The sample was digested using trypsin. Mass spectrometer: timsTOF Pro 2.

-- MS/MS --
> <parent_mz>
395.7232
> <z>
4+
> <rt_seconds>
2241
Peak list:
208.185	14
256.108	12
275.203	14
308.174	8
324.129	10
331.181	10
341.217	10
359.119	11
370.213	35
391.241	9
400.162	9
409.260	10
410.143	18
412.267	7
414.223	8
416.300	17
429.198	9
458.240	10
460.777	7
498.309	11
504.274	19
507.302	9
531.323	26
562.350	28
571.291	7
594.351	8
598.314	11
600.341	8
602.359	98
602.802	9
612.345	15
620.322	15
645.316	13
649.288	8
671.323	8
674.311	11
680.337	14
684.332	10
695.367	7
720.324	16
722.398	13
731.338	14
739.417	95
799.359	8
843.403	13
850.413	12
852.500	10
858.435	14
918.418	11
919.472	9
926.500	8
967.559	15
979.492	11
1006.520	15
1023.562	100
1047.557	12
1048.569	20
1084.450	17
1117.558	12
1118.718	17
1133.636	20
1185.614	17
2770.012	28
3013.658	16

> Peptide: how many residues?
Peptide length = 14 residues.

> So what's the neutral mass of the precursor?
Using (m/z − 1.00728) × 4, the mass is 1578.864 Da.

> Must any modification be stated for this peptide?
No.

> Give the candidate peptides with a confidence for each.
QLVSEGNIHADKIR 90%

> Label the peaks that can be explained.
324.13 → int(HAD)
341.22 → b(3)
370.21 → y(6) 2+
416.30 → y(3)
531.32 → y(4)
602.36 → y(5)
620.32 → y(11) 2+
722.40 → y(6)-NH3
739.42 → y(6)
852.50 → y(7)
1023.56 → y(9)

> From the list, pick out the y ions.
y3, y4, y5, y6, y7, y9 and y11.

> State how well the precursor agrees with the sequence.
The error is +10.0 ppm, given a calculated m/z of 395.7192.

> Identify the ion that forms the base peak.
That peak, m/z 1023.562, is y(9): the last 9 residues (GNIHADKIR), charge 1+.

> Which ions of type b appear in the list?
b3.